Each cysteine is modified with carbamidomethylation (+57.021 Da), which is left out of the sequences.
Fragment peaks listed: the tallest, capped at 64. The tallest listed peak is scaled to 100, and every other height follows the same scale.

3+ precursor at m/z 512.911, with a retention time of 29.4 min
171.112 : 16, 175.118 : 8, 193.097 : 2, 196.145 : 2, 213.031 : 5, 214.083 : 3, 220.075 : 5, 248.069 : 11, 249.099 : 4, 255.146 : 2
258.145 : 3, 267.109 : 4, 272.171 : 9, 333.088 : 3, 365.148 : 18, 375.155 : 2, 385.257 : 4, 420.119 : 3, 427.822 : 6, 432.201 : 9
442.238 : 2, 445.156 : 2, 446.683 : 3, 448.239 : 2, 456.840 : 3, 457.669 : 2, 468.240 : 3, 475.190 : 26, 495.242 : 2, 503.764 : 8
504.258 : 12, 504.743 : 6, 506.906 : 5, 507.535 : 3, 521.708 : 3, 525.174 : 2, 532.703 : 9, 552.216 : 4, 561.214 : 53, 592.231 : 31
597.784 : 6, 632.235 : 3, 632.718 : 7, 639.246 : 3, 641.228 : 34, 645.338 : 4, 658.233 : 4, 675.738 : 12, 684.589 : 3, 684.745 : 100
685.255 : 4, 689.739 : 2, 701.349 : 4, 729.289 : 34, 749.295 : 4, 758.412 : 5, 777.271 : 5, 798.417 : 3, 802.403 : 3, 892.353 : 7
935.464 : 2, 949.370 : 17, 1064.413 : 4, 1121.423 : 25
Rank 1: QDVCVHDLQAHSK
How sure: 0.90
Modified residues: only the fixed ones | Formula: C63H101N21O22S | Theoretical neutral mass: 1535.7151 Da | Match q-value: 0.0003 | Order not fixed by the main ion series: Q1-V3, C4-V5, H6-Q9, A10-K13
Annotation:
442.238	y4
468.240	y8++
506.906	prec-H2O+++
597.784	y10++
935.464	y8
Likely interfering peptide: GISCGDGYHCCPR (3+, m/z 513.53): b2 171.112, y1 175.118, b3 258.145, y2 272.171, y3 432.201, y4 592.231, y5 729.289, y6 892.353, y7 949.370, y9 1121.423

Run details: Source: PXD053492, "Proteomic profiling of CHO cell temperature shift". The biological source of the sample is Cricetulus griseus. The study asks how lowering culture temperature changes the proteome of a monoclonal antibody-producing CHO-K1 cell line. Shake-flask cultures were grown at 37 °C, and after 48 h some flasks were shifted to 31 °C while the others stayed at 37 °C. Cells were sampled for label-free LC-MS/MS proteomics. Conditions of this sample: strain: CHO-K1 (monoclonal antibody producing); material: cells; medium: SFM-II; treatment: temperature shift to 31 °C. Protease used: trypsin. Acquisition details: instrument Orbitrap Eclipse, fragmentation HCD.